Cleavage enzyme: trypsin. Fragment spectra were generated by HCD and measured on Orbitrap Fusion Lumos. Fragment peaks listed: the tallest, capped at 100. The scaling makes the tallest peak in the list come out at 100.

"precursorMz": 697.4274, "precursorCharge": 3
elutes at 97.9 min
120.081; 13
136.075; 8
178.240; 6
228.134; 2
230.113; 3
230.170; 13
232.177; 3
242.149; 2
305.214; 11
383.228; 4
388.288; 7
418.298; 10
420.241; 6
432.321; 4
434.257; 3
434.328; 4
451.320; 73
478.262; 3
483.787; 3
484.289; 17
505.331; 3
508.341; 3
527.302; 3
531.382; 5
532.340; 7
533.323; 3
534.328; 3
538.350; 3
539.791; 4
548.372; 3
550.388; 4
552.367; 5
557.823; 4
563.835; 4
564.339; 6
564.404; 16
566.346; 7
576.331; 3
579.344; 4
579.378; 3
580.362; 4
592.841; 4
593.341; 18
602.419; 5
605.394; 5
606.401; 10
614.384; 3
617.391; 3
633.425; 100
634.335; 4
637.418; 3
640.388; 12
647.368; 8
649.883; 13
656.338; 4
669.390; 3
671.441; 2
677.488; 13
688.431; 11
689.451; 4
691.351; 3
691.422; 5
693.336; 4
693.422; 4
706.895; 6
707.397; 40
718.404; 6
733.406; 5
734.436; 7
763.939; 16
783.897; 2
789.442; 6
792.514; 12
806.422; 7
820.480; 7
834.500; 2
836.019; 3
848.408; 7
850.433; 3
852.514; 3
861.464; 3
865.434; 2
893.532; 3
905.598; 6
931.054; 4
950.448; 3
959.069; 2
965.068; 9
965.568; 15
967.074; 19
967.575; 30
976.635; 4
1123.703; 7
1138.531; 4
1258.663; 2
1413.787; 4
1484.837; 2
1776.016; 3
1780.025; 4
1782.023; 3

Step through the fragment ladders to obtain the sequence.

A precursor at m/z 697.4274 with charge 3+ means a neutral mass of 2089.260 Da.

The y series goes from the C-terminus, and its starting value is water plus a proton (19.018):
y1 451.320: +432.302 = K(+304.21)
y2 564.404: +113.084 = L/I
y3 677.488: +113.084 = L/I
y4 792.514: +115.026 = D
y5 905.598: +113.084 = L/I
y6 976.635: +71.037 = A
y7 1123.703: +147.068 = F
Last y -> MH+ (whole peptide): 966.56 = a gap, not read here

From a start of one proton (1.007), the b ions read from the N-terminal end:
b1 420.241: +419.234 = D with the terminal +304.21
b3 967.575: +547.334 = a gap that fits D + K(+304.21) (order open)
b 1413.787: +446.212 = a gap, not read here
What remains between the final b ion and the whole peptide (MH+, less water)? 658.47 = a gap, not read here

What the steps support is (+304.21)-D[547.334 Da]FALDLLK(+304.21); they leave the rest open. I and L are not distinguished.

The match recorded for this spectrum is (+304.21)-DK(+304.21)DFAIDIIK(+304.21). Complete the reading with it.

547.334 Da is K(+304.21)D, whose residues add up to 547.329.
The peptide's calculated mass is 2089.260 Da.

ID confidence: firm
Interpreted peaks: y1 at 451.320, y2 at 564.404, y3 at 677.488, y4 at 792.514, y5 at 905.598, y6 at 976.635, y7 at 1123.703, y9^2+ at 836.019, b1 at 420.241, b3 at 967.575, b3^2+ at 484.289, b4^2+ at 557.823, b5^2+ at 593.341, b6^2+ at 649.883, b7 at 1413.787, b7^2+ at 707.397, b8^2+ at 763.939, b9^2+ at 820.480, precursor-H2O^3+ at 691.422, immonium F at 120.081, whole tag at 305.214